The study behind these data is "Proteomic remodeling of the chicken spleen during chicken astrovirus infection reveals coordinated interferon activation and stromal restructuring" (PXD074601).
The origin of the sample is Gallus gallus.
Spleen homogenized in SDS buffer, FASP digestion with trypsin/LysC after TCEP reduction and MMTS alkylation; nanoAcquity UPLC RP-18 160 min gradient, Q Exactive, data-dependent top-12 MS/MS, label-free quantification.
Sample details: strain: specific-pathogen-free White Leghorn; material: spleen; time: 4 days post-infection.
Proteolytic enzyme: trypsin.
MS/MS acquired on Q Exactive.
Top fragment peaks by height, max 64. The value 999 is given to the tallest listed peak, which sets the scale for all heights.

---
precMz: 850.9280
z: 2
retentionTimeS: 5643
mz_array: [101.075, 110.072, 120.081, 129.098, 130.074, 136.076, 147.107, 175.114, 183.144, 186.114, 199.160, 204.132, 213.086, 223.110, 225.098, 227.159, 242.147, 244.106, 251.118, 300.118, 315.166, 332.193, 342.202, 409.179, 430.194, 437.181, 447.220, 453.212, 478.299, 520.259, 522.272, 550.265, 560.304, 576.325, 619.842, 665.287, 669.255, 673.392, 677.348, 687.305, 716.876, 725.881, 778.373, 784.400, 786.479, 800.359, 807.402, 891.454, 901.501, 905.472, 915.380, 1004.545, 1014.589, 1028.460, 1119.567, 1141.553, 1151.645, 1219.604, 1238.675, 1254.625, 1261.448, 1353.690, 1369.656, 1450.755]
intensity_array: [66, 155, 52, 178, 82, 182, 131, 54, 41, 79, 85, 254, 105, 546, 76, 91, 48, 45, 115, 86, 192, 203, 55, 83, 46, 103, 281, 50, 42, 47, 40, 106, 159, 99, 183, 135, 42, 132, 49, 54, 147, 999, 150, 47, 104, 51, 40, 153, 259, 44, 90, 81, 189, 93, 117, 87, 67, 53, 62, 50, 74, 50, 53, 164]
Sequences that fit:
1. SYPDSHLDILIDQGK (prob. 99%)
Formula: C75H117N19O26
Calculated mass: 1699.8417 Da
Error: -0.2 ppm
Explained intensity: 74%
Bond coverage: 13 of 14
Protein match: S-formylglutathione hydrolase (ESD, A0A8V0XAV4)
Taxon: Gallus gallus
Precursor neutral mass: 1699.841 Da
Assignments:
ion	m/z
y2	204.132
y3	332.193
y4	447.220
y5	560.304
y6	673.392
y7	786.479
y8	901.501
y9	1014.589
y10	1151.645
y10++	576.325
y11	1238.675
y11++	619.842
y12	1353.690
y12++	677.348
y13	1450.755
y13++	725.881
y14++	807.402
b7	800.359
b8	915.380
b9	1028.460
b10	1141.553
b11	1254.625
b12	1369.656
y3-NH3	315.166
y4-NH3	430.194
y13-H2O++	716.876
b6-H2O	669.255
a2	223.110
int PD	213.086
int SH	225.098
int PDS	300.118
int LDI	342.202
int PDSH	437.181
int DSHL	453.212
int PDSHL	550.265
int PDSHLD	665.287
immonium H	110.072
immonium Y	136.076